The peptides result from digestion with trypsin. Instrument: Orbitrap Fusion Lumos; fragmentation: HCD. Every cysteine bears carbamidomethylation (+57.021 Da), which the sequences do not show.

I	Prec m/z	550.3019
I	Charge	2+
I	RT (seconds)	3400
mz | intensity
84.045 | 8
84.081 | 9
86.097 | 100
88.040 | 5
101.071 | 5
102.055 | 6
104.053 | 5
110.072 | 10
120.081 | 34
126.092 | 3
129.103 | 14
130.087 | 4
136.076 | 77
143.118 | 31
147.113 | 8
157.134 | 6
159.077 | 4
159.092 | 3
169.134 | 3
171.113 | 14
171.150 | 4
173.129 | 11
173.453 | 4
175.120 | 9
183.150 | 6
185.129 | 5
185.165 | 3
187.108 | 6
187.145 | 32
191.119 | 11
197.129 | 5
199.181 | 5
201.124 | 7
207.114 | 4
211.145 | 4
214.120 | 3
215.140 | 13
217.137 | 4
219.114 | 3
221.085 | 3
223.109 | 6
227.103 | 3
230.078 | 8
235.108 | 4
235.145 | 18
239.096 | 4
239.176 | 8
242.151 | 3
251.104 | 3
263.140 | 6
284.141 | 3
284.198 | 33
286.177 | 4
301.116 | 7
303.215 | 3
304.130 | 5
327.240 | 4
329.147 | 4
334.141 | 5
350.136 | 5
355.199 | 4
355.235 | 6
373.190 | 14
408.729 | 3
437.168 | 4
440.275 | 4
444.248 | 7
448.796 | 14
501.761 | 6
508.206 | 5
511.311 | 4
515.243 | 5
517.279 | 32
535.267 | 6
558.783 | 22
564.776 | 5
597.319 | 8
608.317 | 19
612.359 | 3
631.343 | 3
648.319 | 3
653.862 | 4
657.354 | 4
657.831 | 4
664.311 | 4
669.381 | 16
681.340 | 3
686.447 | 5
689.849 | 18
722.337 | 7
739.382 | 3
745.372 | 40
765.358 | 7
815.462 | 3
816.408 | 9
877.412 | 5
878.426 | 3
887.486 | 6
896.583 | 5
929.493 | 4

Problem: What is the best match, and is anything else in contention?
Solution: GLLAPMPWSK
Assignment confidence: 0.99

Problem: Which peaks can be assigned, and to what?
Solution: L/I immonium (86.097); y6 (745.372); b3 (284.198); y4 (517.279); a2 (143.118); y1-H2O (129.103); b2 (171.113); y6++ (373.190); y7 (816.408); K-NH3 immonium (84.081); y1 (147.113); b4 (355.235); M immonium (104.053); y1-NH3 (130.087); y8 (929.493); a4 (327.240); y5 (648.319); W immonium (159.092)

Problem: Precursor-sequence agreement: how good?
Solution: By calculation the m/z is 550.3021, which means an error of -0.3 ppm.

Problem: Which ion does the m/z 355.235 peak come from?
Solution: It is b4 at m/z 355.235: the first 4 residues (GLLA), charge 1+.